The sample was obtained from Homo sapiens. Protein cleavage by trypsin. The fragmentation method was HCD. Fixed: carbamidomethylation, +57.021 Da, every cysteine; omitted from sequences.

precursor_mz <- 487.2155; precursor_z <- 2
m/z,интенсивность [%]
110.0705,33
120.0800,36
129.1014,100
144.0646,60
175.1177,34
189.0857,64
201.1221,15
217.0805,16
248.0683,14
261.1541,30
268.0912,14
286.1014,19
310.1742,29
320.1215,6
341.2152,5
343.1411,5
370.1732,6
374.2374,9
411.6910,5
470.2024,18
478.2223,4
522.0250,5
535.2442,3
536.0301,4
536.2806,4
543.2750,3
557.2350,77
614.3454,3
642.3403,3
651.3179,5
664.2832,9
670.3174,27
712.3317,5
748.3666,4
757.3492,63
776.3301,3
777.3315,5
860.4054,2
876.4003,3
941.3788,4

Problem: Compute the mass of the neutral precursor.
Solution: 972.416 Da, where the mass equals 2 times (m/z − 1.00728).

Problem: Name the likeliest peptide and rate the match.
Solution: DTSISCYK
Estimated confidence: almost certain, 99%

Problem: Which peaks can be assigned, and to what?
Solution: y1-H2O 129.10, y4 557.24, a2 189.09, y6 757.35, y2 310.17, y5 670.32, b3-H2O 286.10, y3 470.20, b2 217.08, int. SI 201.12, int. SC 248.07, y6-H2O++ 370.17